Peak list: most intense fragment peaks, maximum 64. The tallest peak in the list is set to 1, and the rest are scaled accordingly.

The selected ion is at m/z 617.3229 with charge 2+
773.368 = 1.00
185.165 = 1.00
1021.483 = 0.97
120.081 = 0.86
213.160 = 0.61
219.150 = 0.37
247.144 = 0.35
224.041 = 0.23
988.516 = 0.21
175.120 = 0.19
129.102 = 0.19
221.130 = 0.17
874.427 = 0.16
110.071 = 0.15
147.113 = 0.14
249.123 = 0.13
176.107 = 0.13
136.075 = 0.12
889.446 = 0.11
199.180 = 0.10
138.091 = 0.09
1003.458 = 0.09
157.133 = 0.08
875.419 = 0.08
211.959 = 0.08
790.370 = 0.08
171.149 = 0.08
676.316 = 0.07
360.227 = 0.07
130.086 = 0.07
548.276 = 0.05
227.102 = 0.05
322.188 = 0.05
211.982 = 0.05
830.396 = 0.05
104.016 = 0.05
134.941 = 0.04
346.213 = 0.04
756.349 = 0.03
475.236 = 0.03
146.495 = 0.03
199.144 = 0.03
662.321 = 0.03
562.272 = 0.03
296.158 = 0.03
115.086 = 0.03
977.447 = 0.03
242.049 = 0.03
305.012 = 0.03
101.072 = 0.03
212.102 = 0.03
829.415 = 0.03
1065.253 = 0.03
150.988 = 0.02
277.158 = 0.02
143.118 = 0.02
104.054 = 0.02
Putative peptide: IVFTPNSNWR
Confidence: 99%
Modifications: none; Monoisotopic mass: 1232.6302 Da; Error: +0.8 ppm; Share of listed intensity explained: 67%; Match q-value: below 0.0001; Neutral mass: 1232.631 Da
Marked peaks: Imm-F (120.081) | y1+ (175.120) | a2+ (185.165) | PN internal (212.102) | b2+ (213.160) | VF-CO internal (219.150) | FT-CO internal (221.130) | VF internal (247.144) | FT internal (249.123) | b3+ (360.227) | y3+ (475.236) | y4+ (562.272) | y5+ (676.316) | y6-NH3+ (756.349) | y6+ (773.368) | y8+ (1021.483)

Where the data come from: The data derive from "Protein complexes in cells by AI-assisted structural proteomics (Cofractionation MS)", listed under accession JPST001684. Derived from Bacillus subtilis subsp. subtilis str. 168. Peptides were generated by digestion with trypsin. Instrument = Q Exactive.